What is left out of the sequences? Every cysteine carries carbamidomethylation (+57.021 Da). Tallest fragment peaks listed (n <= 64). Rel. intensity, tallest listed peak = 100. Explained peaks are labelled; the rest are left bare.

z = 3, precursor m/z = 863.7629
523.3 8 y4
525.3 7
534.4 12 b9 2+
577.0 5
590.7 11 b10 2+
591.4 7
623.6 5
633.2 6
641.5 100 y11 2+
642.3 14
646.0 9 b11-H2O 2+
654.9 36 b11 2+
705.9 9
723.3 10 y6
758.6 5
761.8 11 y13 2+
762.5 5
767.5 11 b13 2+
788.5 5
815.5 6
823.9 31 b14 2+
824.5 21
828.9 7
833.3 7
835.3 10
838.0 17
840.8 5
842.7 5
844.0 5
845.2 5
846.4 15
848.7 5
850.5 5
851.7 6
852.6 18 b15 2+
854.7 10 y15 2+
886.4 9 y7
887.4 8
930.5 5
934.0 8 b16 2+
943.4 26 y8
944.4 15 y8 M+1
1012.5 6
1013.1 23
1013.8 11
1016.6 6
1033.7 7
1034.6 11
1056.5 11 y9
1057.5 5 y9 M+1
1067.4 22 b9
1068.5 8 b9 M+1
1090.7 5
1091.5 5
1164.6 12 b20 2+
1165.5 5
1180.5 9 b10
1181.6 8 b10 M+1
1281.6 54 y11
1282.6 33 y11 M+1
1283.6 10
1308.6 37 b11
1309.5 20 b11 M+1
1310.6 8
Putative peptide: NQVLHCESVLQPQLGYTVNFDK (confident)
Modified residues: only the fixed ones
Formula: C114H177N31O36S
Theoretical neutral mass: 2588.2693 Da
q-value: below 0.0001
Observed mass: 2588.267 Da
Residues whose order the peaks leave open: N1-E7, S8-V9, P12-Q13, T17-V18, N19-F20, D21-K22

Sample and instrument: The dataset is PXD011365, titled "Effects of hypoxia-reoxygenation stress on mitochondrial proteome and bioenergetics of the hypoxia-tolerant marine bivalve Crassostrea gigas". The sample was prepared from Magallana gigas. Sample conditions: material: gill mitochondria; extract: phosphoprotein-enriched mitochondrial proteins. Peptides were generated by digestion with trypsin. Fragment m/z values are accurate only to about 0.5.